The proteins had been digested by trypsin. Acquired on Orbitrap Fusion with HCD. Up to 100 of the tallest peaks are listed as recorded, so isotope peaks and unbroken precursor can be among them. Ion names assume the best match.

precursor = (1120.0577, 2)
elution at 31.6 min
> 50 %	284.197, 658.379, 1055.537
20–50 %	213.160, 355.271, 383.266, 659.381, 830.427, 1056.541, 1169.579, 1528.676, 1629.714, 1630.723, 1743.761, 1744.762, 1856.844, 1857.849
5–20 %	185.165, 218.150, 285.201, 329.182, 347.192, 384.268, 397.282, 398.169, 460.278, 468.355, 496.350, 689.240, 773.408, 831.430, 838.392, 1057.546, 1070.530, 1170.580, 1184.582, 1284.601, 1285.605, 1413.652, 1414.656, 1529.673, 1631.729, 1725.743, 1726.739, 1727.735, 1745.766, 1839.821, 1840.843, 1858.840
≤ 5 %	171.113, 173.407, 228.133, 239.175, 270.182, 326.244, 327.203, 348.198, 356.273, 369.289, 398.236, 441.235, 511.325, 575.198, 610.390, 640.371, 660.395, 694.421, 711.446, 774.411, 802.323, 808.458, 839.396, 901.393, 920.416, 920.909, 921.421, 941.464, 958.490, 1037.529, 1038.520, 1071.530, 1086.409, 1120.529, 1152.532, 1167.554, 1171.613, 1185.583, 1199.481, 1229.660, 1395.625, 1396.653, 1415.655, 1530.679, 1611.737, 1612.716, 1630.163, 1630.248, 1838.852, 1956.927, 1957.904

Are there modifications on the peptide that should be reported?
The answer is no.

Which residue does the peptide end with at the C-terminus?
Lysine (K).

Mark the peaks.
218.150 -> y2 | 347.192 -> y3 | 460.278 -> y4 | 658.379 -> y6 | 773.408 -> y7 | 830.427 -> y8 | 958.490 -> y9 | 1055.537 -> y10 | 1169.579 -> y11 | 1284.601 -> y12 | 1413.652 -> y13 | 1528.676 -> y14 | 1629.714 -> y15 | 1743.761 -> y16 | 1856.844 -> y17 | 213.160 -> b2 | 284.197 -> b3 | 383.266 -> b4 | 496.350 -> b5 | 610.390 -> b6 | 711.446 -> b7 | 1070.530 -> b10 | 1184.582 -> b11 | 329.182 -> y3-H2O | 640.371 -> y6-H2O | 941.464 -> y9-NH3 | 1037.529 -> y10-H2O | 1038.520 -> y10-NH3 | 1395.625 -> y13-H2O | 1612.716 -> y15-NH3 | 1725.743 -> y16-H2O | 1726.739 -> y16-NH3 | 1838.852 -> y17-H2O | 1839.821 -> y17-NH3 | 920.416 -> y17-NH3++ | 694.421 -> b7-NH3 | 808.458 -> b8-H2O | 1167.554 -> b11-NH3 | 185.165 -> a2 | 355.271 -> a4 | 468.355 -> a5 | 171.113 -> AV internal | 228.133 -> IN internal | 327.203 -> VIN internal | 397.282 -> LAVI internal | 398.169 -> PQGD internal | 441.235 -> PTLE internal | 285.201 -> b3 13C | 348.198 -> y3 13C | 356.273 -> a4 13C | 384.268 -> b4 13C | 659.381 -> y6 13C | 774.411 -> y7 13C | 831.430 -> y8 13C | 1056.541 -> y10 13C | 1057.546 -> y10 13C2 | 1071.530 -> b10 13C | 1170.580 -> y11 13C | 1185.583 -> b11 13C | 1285.605 -> y12 13C | 1414.656 -> y13 13C | 1415.655 -> y13 13C2 | 1529.673 -> y14 13C | 1530.679 -> y14 13C2 | 1630.723 -> y15 13C | 1631.729 -> y15 13C2 | 1727.735 -> y16-NH3 13C | 1744.762 -> y16 13C | 1745.766 -> y16 13C2 | 1857.849 -> y17 13C | 1858.840 -> y17 13C2

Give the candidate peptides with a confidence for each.
VLAVINTDEDNPQGDPTLEAK [99%]

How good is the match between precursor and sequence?
With a calculated m/z of 1120.0581, the error comes to -0.3 ppm.

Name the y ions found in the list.
y2, y3, y4, y6, y7, y8, y9, y10, y11, y12, y13, y14, y15, y16 and y17.

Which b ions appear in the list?
b2, b3, b4, b5, b6, b7, b10 and b11.